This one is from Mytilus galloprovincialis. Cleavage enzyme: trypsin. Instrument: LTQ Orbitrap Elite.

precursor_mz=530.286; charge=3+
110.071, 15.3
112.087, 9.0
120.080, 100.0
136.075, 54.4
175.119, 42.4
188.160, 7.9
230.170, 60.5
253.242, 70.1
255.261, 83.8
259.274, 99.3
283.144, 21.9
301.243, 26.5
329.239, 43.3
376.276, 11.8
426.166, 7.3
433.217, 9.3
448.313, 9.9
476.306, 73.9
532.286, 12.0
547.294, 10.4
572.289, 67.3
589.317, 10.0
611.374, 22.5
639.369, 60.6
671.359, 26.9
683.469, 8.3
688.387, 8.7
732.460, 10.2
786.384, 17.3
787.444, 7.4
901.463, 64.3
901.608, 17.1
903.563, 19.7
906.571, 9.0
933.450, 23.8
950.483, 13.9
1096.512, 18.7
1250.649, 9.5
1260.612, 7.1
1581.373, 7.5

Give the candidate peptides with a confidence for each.
(tmt)-VFYFDVGSNRR
Confidence: 0.99
Competing matches: none

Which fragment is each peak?
175.119 = y1; 589.317 = y5; 688.387 = y6; 950.483 = y8; 1260.612 = y10; 329.239 = b1; 476.306 = b2; 639.369 = b3; 901.463 = b5; 572.289 = y5-NH3; 671.359 = y6-NH3; 786.384 = y7-NH3; 933.450 = y8-NH3; 1096.512 = y9-NH3; 301.243 = a1; 448.313 = a2; 611.374 = a3; 426.166 = int YFD; 112.087 = imm. R-NH3; 120.080 = imm. F; 136.075 = imm. Y; 230.170 = whole tag